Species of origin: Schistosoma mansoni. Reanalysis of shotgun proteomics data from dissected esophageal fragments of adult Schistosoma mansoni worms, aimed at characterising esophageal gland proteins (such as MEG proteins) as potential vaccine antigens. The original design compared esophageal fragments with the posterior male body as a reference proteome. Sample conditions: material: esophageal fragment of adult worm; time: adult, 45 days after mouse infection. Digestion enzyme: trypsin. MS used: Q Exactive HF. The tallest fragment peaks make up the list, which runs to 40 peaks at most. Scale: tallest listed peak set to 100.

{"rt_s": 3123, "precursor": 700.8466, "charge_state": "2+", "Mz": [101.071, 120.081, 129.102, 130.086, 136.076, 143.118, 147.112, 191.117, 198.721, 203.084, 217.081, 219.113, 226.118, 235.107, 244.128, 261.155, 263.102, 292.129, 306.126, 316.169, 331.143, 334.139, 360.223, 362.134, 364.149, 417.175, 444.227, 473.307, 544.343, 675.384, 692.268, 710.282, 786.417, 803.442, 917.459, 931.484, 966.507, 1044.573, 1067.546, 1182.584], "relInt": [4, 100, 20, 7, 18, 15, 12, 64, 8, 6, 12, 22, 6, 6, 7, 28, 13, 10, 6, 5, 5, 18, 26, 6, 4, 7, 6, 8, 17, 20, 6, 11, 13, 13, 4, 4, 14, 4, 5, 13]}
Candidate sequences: {"AFDTYQMAIVNK": "99%"}
Backbone bonds with an ion: 10 of 11 | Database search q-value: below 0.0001 | Stretches of unproven order: A1-F2
Assigned peaks: 101.071 Imm-Q, 120.081 Imm-F, 129.102 y1-H2O, 130.086 y1-NH3, 136.076 Imm-Y, 147.112 y1, 191.117 a2, 203.084 internal-MA, 217.081 internal-DT, 219.113 b2, 235.107 internal-FD-CO, 244.128 y2-NH3, 261.155 y2, 263.102 internal-FD, 292.129 internal-YQ, 316.169 internal-MAI, 331.143 internal-QMA, 334.139 b3, 360.223 y3, 364.149 internal-FDT, 417.175 b4-H2O, 444.227 internal-QMAI, 473.307 y4, 544.343 y5, 675.384 y6, 786.417 y7-NH3, 803.442 y7, 966.507 y8, 1067.546 y9, 1182.584 y10